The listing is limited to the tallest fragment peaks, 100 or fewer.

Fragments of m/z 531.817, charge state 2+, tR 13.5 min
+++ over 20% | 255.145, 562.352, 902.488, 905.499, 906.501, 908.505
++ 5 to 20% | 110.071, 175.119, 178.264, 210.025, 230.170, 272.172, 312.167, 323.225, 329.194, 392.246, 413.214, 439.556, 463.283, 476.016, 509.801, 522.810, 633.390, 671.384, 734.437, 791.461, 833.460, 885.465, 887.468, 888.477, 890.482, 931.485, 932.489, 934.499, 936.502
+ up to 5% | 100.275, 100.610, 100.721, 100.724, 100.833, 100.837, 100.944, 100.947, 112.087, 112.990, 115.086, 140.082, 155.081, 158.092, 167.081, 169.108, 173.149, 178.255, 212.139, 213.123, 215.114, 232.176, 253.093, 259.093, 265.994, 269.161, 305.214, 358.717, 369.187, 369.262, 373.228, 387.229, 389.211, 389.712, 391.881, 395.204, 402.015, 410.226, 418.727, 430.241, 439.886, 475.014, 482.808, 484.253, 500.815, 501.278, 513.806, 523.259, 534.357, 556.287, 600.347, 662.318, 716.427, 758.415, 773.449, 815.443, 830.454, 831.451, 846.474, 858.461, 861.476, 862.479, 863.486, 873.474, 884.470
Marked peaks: y1 = 175.119; y2 = 272.172; y3 = 329.194; y4 = 430.241; y5 = 501.278; y6 = 600.347; y7 = 671.384; b1 = 392.246; b2 = 463.283; b3 = 562.352; b4 = 633.390; b5 = 734.437; b6 = 791.461; y1-17 = 158.092; y2-17 = 255.145; y3-17 = 312.167; y4-17 = 413.214; y5-17 = 484.253; b5-18 = 716.427; b6-18 = 773.449; a3 = 534.357; p-18^2 = 522.810; immonium R-17 = 112.087; cleaved tag = 305.214
Peptide candidates:
  [TMTpro]-SAVATGPR	near certain
Mods: a TMTpro tag on the N-terminus; Monoisotopic mass: 1061.6154 Da; Matched intensity: 25%; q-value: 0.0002; Measured neutral mass: 1061.619 Da

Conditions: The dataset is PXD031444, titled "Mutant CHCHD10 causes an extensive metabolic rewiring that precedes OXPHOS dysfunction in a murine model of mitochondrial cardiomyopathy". The specimen is from Mus musculus. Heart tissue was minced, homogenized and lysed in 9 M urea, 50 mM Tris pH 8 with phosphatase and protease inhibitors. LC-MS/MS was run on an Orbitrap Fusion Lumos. Experimental condition: material: heart. Digestion protease: trypsin. Tandem mass spectra were obtained on Orbitrap Fusion Lumos by means of HCD fragmentation.